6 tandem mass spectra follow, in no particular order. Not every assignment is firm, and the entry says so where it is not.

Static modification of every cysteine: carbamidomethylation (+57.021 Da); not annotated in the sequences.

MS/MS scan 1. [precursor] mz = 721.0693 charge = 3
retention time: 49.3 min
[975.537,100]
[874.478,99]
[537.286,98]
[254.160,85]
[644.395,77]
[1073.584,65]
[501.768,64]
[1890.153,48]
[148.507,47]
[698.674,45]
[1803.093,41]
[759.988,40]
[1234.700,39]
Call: PRPPPVTEQAITTEAELLAK [probable]
Modifications: none
Precursor error: +3.3 ppm
Source protein: Protein unc-119 (unc-119, Q10658)
Residues: 22-41
What each peak is: y(9)+ 975.54 | b(8)+ 874.48 | b(10)++ 537.29 | b(2)+ 254.16 | b(6)+ 644.40 | b(10)+ 1073.58 | b(9)++ 501.77

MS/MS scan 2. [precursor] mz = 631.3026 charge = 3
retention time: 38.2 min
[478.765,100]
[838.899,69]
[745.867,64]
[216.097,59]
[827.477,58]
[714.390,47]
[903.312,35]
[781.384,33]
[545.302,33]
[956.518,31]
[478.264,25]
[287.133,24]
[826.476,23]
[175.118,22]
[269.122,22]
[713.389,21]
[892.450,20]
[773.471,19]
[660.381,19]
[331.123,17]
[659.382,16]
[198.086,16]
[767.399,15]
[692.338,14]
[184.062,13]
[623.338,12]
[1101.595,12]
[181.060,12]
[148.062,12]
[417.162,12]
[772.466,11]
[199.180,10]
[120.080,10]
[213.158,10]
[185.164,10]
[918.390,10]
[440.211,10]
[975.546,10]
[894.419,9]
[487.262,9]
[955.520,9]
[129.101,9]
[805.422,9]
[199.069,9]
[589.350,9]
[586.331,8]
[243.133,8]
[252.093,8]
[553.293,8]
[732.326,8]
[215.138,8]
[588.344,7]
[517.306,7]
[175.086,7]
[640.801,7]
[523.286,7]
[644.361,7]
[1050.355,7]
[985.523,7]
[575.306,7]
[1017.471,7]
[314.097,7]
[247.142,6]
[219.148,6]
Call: SQDAPIWQTEGAVNPTR, carrying a sodium ion in place of a proton (+21.982 Da) at an undetermined site [probable]
Source protein: C-type lectin domain-containing protein (clec-266, H2KZ07)
Residues: 164-180
What each peak is: y(15)++ 838.90 | y(13)++ 745.87 | b(2)+ 216.10 | y(7)+ 714.39 | y(14)++ 781.38 | y(1)+ 175.12 | b(3)+ 331.12 | b(2)-H2O+ 198.09 | y(16)-NH3++ 894.42 | y(4)+ 487.26 | b(2)-NH3+ 199.07 | y(5)+ 586.33 | y(11)++ 640.80 | b(3)-NH3+ 314.10

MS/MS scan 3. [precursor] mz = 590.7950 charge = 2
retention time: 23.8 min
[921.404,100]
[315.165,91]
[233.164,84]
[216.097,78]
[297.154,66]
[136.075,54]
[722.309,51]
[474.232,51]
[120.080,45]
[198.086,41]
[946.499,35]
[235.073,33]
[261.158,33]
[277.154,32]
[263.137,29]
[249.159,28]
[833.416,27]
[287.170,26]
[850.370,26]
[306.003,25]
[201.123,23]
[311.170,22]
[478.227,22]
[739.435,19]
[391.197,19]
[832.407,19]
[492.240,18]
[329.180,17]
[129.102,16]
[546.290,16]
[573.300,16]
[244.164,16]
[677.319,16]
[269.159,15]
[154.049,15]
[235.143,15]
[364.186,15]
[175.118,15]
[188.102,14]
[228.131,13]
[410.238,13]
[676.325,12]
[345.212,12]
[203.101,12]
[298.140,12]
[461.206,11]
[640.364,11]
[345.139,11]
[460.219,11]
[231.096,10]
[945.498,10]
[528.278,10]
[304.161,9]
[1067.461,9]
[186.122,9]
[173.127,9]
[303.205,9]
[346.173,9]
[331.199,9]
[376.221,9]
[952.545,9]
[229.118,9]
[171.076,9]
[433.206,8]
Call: unknown

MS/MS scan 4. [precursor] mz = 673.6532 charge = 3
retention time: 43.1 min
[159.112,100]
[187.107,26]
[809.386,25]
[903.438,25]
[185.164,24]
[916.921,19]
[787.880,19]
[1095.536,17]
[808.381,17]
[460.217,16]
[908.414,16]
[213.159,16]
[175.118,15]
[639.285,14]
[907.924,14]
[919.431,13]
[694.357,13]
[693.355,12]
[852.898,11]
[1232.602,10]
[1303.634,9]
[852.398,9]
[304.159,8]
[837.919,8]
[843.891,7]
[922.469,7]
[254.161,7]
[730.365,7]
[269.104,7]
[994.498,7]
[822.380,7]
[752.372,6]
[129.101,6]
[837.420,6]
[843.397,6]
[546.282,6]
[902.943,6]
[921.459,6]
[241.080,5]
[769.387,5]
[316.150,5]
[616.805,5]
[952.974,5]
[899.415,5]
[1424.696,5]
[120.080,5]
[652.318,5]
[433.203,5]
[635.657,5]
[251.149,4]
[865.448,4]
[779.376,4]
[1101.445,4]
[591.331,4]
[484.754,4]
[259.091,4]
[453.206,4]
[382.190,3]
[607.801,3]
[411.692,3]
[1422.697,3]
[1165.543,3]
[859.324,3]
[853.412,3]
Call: SVEEN[Deamidated]GVAHTELIWYDR [confident]
Modifications: deamidation on N5
Precursor error: -0.2 ppm
Source protein: CYTH domain-containing protein (CELE_F35D11.4, Q20034)
Residues: 50-66
What each peak is: a(2)+ 159.11 | b(2)+ 187.11 | y(15)++ 916.92 | y(13)++ 787.88 | y(8)+ 1095.54 | y(15)-NH3++ 908.41 | y(1)+ 175.12 | y(4)+ 639.29 | y(15)-H2O++ 907.92 | y(14)++ 13C 852.90 | y(9)+ 1232.60 | y(10)+ 1303.63 | y(14)++ 852.40 | y(14)-NH3++ 843.89 | y(12)++ 730.37 | y(7)+ 994.50 | y(5)+ 752.37 | y(14)-H2O++ 843.40 | int(EE-H2O) 241.08 | b(3)+ 316.15 | y(9)++ 616.81 | y(10)++ 652.32 | y(6)+ 865.45 | y(13)-NH3++ 779.38 | int(EE) 259.09 | y(3)+ 453.21 | y(9)-H2O++ 607.80

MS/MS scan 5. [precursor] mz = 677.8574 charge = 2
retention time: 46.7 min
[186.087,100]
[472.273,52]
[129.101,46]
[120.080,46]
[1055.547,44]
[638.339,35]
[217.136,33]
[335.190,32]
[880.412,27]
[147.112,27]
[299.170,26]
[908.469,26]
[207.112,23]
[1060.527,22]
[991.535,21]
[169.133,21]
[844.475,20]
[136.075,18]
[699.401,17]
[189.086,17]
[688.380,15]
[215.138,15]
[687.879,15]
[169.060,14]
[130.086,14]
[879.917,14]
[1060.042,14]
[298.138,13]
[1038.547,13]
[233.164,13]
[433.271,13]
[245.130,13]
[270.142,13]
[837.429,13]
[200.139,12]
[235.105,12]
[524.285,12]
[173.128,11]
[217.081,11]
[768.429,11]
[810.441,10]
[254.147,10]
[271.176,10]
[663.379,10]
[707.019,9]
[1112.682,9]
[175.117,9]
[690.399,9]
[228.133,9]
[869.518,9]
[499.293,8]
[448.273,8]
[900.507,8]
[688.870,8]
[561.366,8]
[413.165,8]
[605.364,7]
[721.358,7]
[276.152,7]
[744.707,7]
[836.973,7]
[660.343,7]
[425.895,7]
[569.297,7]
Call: ANIFAM[Oxidation]ELISTK selected as M+1 [confident]
Modifications: oxidation on M6
Source protein: Protein simr-1 (simr-1, O01477)
Residues: 655-666
What each peak is: b(2)+ 186.09 | y(1)-H2O+ 129.10 | imm(F) 120.08 | y(9)+ 1055.55 | y(3)+ 335.19 | y(1)+ 147.11 | b(3)+ 299.17 | y(8)+ 908.47 | y(9)-CH4SO+ 991.54 | y(8)-CH4SO+ 844.48 | b(2)-NH3+ 169.06 | y(1)-NH3+ 130.09 | y(7)+ 837.43 | a(3)+ 271.18 | y(6)+ 690.40 | y(4)+ 448.27 | y(5)+ 561.37

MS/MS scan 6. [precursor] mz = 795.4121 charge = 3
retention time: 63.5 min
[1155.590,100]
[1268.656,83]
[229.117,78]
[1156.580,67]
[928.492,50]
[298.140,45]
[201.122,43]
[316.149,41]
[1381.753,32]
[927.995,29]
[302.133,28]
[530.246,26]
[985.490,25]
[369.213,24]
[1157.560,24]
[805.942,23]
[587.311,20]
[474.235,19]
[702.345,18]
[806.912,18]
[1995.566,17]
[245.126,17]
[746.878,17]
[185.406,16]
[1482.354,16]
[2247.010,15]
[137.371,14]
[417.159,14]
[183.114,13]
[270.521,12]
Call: IDSVDPFTQLLLTPQEES[Dehydrated]IEK [unlikely]; alternatively IDSVDPFTQLLLTPQEE[Dehydrated]SIEK [unlikely]; alternatively IDSVDPFTQLLLTPQEESIE[Dehydrated]K [unlikely]
What each peak is (best match): y(10)+ 1155.59 | y(11)+ 1268.66 | b(2)+ 229.12 | y(16)++ 13C 928.49 | b(3)-H2O+ 298.14 | a(2)+ 201.12 | b(3)+ 316.15 | y(12)+ 1381.75 | y(16)++ 928.00 | int(DSV) 302.13 | b(5)+ 530.25 | y(17)++ 985.49 | y(14)++ 805.94 | y(5)+ 587.31 | int(PFTQ) 474.24 | int(PF) 245.13 | int(DSVD) 417.16 | int(S[Dehydrated]I) 183.11

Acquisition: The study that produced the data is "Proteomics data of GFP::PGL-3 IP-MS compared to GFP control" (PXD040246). The sample under study is from Caenorhabditis elegans. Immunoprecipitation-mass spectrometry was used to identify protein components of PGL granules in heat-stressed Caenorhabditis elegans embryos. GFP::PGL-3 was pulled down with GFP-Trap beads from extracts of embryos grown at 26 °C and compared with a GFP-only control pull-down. Sample details: material: embryos; treatment: heat stress (26 °C); extract: GFP-Trap immunoprecipitation. Digested with trypsin. Spectra were recorded on Orbitrap Exploris 480 using HCD fragmentation.